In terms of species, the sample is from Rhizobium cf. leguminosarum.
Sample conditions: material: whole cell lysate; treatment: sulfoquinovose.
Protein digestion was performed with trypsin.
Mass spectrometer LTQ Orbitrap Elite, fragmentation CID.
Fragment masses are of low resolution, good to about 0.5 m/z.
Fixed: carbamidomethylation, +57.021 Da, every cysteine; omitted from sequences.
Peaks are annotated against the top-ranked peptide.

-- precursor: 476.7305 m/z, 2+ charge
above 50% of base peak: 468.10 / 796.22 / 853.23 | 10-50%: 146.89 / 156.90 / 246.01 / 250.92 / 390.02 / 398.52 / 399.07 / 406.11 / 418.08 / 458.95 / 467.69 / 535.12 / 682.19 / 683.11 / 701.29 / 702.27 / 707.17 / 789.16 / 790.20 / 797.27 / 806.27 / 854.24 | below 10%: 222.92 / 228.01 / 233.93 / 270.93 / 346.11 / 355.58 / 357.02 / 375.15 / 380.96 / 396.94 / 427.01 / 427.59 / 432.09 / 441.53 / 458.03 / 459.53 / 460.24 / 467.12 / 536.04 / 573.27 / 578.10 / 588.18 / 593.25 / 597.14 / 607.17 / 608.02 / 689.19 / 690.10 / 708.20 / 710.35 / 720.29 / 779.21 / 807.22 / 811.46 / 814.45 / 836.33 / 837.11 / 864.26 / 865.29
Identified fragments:
  853.23 y7
  796.22 y6
  535.12 y4
  682.19 y5
  854.24 y7 M+1
  797.27 y6 M+1
  467.69 precursor-H2O 2+
  398.52 y6 2+
  246.01 y2
  789.16 b7-NH3
  156.90 b2
  683.11 y5 M+1
  707.17 b6
  146.89 y1
  418.08 b4
  806.27 b7
  270.93 b3
  536.04 y4 M+1
  690.10 b6-NH3
  375.15 y3
  708.20 b6 M+1
  779.21 y6-NH3
  357.02 y3-H2O
  689.19 b6-H2O
  578.10 b5
  228.01 y2-H2O
Sequences that fit:
  VGNFCEVK: 0.99
Elemental formula: C41H65N11O13S
Calculated mass: 951.4484 Da
Mass error: -2.1 ppm
Explained intensity: 53%
Bond coverage: 7 of 7
Neutral mass: 951.446 Da